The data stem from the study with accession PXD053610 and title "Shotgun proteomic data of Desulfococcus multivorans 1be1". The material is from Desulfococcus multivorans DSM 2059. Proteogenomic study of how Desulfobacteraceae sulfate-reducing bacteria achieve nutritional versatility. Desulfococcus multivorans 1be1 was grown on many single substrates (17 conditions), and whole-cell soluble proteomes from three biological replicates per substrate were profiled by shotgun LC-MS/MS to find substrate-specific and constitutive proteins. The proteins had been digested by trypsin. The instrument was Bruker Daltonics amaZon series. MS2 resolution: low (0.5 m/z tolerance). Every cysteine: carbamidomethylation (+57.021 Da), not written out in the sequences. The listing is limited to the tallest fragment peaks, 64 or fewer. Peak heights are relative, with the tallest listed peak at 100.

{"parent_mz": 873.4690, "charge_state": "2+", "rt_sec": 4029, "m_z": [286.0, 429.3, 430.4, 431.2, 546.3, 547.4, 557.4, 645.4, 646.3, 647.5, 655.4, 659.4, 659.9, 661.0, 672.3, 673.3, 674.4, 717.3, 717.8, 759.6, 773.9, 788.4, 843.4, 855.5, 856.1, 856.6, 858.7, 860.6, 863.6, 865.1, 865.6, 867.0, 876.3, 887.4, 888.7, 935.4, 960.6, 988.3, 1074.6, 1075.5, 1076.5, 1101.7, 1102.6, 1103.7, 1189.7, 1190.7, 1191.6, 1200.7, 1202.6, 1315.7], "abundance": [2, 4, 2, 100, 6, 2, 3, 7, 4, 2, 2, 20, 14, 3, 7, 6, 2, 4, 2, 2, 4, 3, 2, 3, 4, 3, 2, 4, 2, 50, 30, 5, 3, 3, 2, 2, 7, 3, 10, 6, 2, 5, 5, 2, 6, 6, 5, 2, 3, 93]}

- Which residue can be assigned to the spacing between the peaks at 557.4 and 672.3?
  The gap comes to 114.9. The residue that fits is aspartate (D), residue mass 115.0.

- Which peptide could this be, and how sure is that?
  ISIDKDNTTIVDGAGAR, 99%

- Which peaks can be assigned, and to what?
  429.3 → b4
431.2 → y5
546.3 → y6
547.4 → y6 isotope
557.4 → b5
645.4 → y7
646.3 → y7 isotope
655.4 → b6-NH3
659.4 → y13^2
672.3 → b6
887.4 → b8
1074.6 → y11
1075.5 → y11 isotope
1101.7 → b10
1102.6 → b10 isotope
1189.7 → y12
1200.7 → b11
1315.7 → b12

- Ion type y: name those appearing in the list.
  y5, y6, y7, y11, y12 and y13.

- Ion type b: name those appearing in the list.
  b4, b5, b6, b8, b10, b11 and b12.